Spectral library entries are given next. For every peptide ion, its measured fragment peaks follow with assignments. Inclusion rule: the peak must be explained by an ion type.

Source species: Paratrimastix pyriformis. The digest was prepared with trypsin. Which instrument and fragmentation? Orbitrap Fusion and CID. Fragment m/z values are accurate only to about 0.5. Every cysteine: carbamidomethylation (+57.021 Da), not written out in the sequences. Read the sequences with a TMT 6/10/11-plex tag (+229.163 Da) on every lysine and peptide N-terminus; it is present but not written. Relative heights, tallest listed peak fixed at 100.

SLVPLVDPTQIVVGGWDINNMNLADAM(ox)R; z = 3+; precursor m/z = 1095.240
1. 322.3 : 24% y2+
2. 508.2 : 56% y4+
3. 529.3 : 73% b3+
4. 530.3 : 32% b3+ iso1
5. 697.3 : 42% y12++ or b11++
6. 746.7 : 39% b12++
7. 806.3 : 32% y7+
8. 838.8 : 32% b6+
9. 847.8 : 36% y15++
10. 896.8 : 28% y16++
11. 937.3 : 26% b16-H2O++ or y8+
12. 946.4 : 46% b16++ or y17++
13. 953.5 : 71% b7+
14. 1051.4 : 41% y9+
15. 1165.6 : 69% y10+
16. 1166.4 : 40% y10+ iso1
17. 1174.4 : 23% b20++
18. 1239.7 : 36% b21++
19. 1278.7 : 24% y11+
20. 1353.5 : 100% b23++
21. 1393.7 : 63% y12+
22. 1394.8 : 58% y12+ iso1
23. 1482.1 : 27% b26++
24. 1591.0 : 38% b13+
25. 1592.2 : 25% b13+ iso1
26. 1648.2 : 22% b14+
27. 1793.0 : 33% y16+
Probability correct: 0.99

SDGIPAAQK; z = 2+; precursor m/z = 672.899
1. 317.3 : 4% b1+
2. 376.3 : 9% y1+
3. 432.3 : 34% b2+
4. 489.3 : 21% b3+
5. 504.4 : 9% y2+
6. 574.3 : 33% a4+
7. 602.3 : 62% b4+
8. 646.4 : 4% y4+
9. 664.0 : 13% precursor-H2O++
10. 699.4 : 2% b5+
11. 743.4 : 100% y5+
12. 770.3 : 6% b6+
13. 841.4 : 5% b7+
14. 856.6 : 3% y6+
15. 913.7 : 36% y7+
16. 969.7 : 6% b8+
17. 1028.6 : 4% y8+
Probability correct: 0.99

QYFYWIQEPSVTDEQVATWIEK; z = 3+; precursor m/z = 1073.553
1. 376.3 : 25% y1+
2. 505.5 : 39% y2+
3. 618.4 : 58% y3+
4. 619.5 : 9% y3+ iso1
5. 694.5 : 9% b8++
6. 804.5 : 46% y4+
7. 831.5 : 24% b4+
8. 905.4 : 26% y5+
9. 906.2 : 8% y5+ iso1
10. 916.6 : 36% y14++
11. 958.5 : 8% y6-H2O+
12. 976.6 : 53% y6+
13. 977.5 : 16% y6+ iso1
14. 1017.4 : 28% b5+
15. 1018.3 : 9% b5+ iso1
16. 1045.1 : 13% y16++
17. 1122.2 : 82% b16++
18. 1130.6 : 36% b6+
19. 1131.5 : 9% b6+ iso1
20. 1157.9 : 18% b17++
21. 1194.9 : 12% y18++
22. 1208.1 : 19% b18++
23. 1258.8 : 47% b7+
24. 1259.8 : 9% b7+ iso1
25. 1292.5 : 100% b19-H2O++
26. 1358.1 : 24% b20++
27. 1387.8 : 82% b8+
28. 1388.8 : 24% b8+ iso1
29. 1548.8 : 11% y11+
30. 1670.9 : 12% b11+
Probability correct: 0.99